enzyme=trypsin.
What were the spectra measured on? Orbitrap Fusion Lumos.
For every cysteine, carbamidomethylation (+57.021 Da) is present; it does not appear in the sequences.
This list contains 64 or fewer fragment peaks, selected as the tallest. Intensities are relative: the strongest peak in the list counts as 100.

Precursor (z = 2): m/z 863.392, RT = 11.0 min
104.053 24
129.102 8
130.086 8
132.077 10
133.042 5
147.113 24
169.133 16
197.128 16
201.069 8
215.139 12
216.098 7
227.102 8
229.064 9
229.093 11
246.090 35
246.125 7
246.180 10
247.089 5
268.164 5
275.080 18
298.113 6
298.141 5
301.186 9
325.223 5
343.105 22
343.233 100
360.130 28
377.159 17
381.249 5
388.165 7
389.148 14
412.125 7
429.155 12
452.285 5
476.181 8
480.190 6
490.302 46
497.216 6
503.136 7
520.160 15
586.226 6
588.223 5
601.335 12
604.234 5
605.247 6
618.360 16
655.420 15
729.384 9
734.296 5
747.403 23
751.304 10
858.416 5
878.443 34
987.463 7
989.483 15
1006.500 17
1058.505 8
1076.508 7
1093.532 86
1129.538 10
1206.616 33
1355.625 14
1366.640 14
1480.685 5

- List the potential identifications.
  MNNCLSQMEQFPVK [99%]

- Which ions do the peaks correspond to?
  104.053 is immonium M; 129.102 is y1-H2O; 130.086 is y1-NH3; 133.042 is immonium C(cam); 147.113 is y1; 169.133 is internal PV-CO; 197.128 is internal PV; 216.098 is internal SQ; 229.064 is b2-NH3; 229.093 is internal NN; 246.090 is b2; 246.180 is y2; 275.080 is internal NC; 325.223 is y3-H2O; 343.105 is b3-NH3; 343.233 is y3; 360.130 is b3; 388.165 is internal NCL; 389.148 is internal QME; 476.181 is internal SQME; 490.302 is y4; 503.136 is b4-NH3; 520.160 is b4; 601.335 is y5-NH3; 618.360 is y5; 747.403 is y6; 878.443 is y7; 989.483 is y8-NH3; 1006.500 is y8; 1076.508 is y9-NH3; 1093.532 is y9; 1206.616 is y10; 1366.640 is y11; 1480.685 is y12

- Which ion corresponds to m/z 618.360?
  mz=618.360; ion=y5; description=the last 5 residues (QFPVK), charge 1+